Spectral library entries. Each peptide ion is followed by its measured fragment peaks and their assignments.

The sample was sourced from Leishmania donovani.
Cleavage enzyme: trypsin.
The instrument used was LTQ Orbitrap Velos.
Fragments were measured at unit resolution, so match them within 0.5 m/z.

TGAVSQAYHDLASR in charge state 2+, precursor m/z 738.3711
230.12:106 = b3
262.09:58
270.15:43
278.35:67
283.15:38
287.21:36
301.22:69 = a4
329.24:119 = b4
333.20:102 = y3
348.30:36
353.19:73
358.20:50
372.12:55
391.91:33
393.09:47
399.23:32
410.27:48
412.26:33
422.15:45
426.09:33
428.36:67 = y4-18
433.22:68
446.39:378 = y4
450.40:42
454.24:41
456.21:60
463.31:34
464.20:46
466.77:44 = y8(2+)
478.26:82
485.13:48
487.33:48
489.48:37
508.34:32
516.33:36 = a6
526.44:107 = b6-18
536.28:35
544.39:65
556.13:50
561.35:458 = y5
584.88:33
588.43:93
591.39:63
597.27:99 = b7-18
598.38:115 = b7-17
606.37:55
615.30:66 = b7
616.67:51
623.78:36
632.83:46
639.42:31
644.40:41
650.43:38
652.51:40
655.47:32
659.34:36
665.35:35
667.53:134
674.45:40
682.21:43
691.25:35
698.40:865 = y6
702.84:39
705.43:39
706.48:57
710.53:39
744.50:39
760.39:85 = b8-18
762.38:49
771.30:98
797.41:50
842.55:52
843.47:106 = y7-18
861.51:999 = y7
870.46:190
887.55:74 = a9
897.54:79 = b9-18
915.55:103 = b9
932.54:888 = y8
938.53:46
971.45:64
972.68:41
998.53:74
1030.57:118 = b10
1043.64:121 = y9-17
1060.63:336 = y9
1062.46:41
1069.61:33
1100.64:114
1129.47:139
1140.52:39
1143.64:111 = b11
1147.55:712 = y10
1169.69:43
1198.61:96
1214.71:122 = b12
1216.58:110
1246.70:64 = y11
1329.68:61
1476.47:53
Conf.: high, 99%

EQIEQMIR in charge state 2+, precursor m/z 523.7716
158.07:24 = y1-17
171.21:20
175.09:478 = y1
195.11:22
196.25:17
201.19:20
207.15:26
212.13:30
213.13:18
215.09:35
223.04:38
225.12:25
233.17:38
235.21:20
237.12:16
240.07:384 = b2-18
243.15:184
245.13:16
253.47:16
258.06:142 = b2
271.16:22 = y2-17
272.10:42
279.17:43
288.18:419 = y2
301.12:20
308.19:31
321.55:24
324.23:53
325.24:293
336.25:44
352.36:31
353.16:559 = b3-18
354.20:34
364.26:19
369.30:16
371.24:154 = b3
384.30:19
395.28:61
399.22:25
402.49:28
409.46:36
413.93:31
419.22:821 = y3
435.28:16
437.27:16
448.23:17
450.37:41
452.42:18
454.24:43
461.22:33
465.20:119
475.51:21
476.29:24
477.25:32
482.17:389 = b4-18
482.92:20
488.27:19
489.40:46
493.59:54
496.36:25
497.37:27
529.32:33
530.36:66
532.32:25
547.32:999 = y4
557.41:23
590.45:24
592.38:42
610.25:233 = b5-18
616.49:16
620.30:15
628.45:30
641.51:29
648.54:20
658.34:237 = y5-18
670.88:22
676.35:985 = y5
693.18:16
724.40:32
741.38:325 = b6-18
742.39:35
747.49:19
772.63:18
774.34:39
789.42:337 = y6
790.41:33 = y6 M+1
803.46:17
811.52:32
818.51:16
826.51:31
836.38:50
845.57:42
853.46:49
854.41:324 = b7-18
857.64:24
872.59:20
873.55:73
891.62:37
899.66:31
910.81:21
Conf.: high, 99%